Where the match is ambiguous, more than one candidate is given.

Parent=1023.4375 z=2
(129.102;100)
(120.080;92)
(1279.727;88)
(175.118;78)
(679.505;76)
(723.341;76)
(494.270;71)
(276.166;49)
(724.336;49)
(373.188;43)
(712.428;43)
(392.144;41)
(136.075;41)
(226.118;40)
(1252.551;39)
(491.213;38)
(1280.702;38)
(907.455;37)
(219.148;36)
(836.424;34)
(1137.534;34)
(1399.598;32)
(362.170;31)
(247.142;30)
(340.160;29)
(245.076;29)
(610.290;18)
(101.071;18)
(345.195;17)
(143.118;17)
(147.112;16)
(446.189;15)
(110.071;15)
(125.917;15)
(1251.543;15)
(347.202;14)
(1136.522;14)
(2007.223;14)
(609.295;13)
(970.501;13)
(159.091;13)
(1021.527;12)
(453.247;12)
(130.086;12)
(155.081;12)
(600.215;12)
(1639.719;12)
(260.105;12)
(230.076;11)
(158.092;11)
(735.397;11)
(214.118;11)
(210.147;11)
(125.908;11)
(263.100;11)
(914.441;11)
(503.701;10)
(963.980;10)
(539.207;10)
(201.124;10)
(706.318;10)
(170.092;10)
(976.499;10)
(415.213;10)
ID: VCGLCGNFDDN(+0.98)AINDFATR [low, 50%] or VCGLCGN(+0.98)FDDNAINDFATR [very low, 15%] or VCGLCGNFDDNAINDFATR picked at isotope +1 [very low, 5%] or something else [very low, 30%]
Measured neutral mass: 2044.860 Da
Peak identities for the first candidate: 120.080 (immonium F), 158.092 (y1-NH3), 175.118 (y1), 260.105 (b3), 276.166 (y2), 345.195 (a4), 347.202 (y3), 373.188 (b4), 494.270 (y4), 609.295 (y5), 706.318 (y6-NH3), 723.341 (y6), 836.424 (y7), 907.455 (y8), 1252.551 (y11), 1399.598 (y12)

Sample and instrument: Organisms in this study: Mycobacterium tuberculosis and Homo sapiens. The sample: extract: FASP tryptic digest. The proteins had been digested by trypsin. Run on Q Exactive, fragmented with HCD.